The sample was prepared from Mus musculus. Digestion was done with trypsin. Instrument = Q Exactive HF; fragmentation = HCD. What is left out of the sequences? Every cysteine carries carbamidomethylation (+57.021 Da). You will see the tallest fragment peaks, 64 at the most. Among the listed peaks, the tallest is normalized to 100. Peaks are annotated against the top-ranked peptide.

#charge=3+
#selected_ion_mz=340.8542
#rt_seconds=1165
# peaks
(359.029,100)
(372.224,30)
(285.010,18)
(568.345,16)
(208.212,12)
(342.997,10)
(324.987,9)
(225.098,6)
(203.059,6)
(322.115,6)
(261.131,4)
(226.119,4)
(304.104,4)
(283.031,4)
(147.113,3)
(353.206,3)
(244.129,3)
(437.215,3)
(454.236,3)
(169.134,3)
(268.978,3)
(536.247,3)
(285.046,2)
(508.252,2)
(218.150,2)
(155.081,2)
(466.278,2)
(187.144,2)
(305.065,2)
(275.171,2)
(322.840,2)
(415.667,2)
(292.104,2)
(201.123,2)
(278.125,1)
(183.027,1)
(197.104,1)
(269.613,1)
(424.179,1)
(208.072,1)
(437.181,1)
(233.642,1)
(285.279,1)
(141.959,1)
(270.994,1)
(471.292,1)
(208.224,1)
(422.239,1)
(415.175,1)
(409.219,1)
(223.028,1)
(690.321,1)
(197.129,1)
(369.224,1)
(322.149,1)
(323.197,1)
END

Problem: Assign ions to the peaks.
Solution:
  147.113 y1
  218.150 y2
  275.171 y3
  372.224 y4
  471.292 y5
  568.345 y6
  353.206 y7^2+
  454.236 y9^2+
  201.123 a2
  226.119 int. PGA
  322.149 int. SHP
  422.239 int. PVPGA
  437.181 int. DSHP

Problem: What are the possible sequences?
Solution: IDSHPVPGAK (firm)

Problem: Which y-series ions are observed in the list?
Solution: y1, y2, y3, y4, y5, y6, y7 and y9.

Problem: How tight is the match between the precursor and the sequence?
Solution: Taking 340.8539 as the calculated m/z, the error equals +0.8 ppm.

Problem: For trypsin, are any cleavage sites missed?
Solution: No.

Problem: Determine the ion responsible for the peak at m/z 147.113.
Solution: m/z 147.113 = y1; the last residue (K), charge 1+.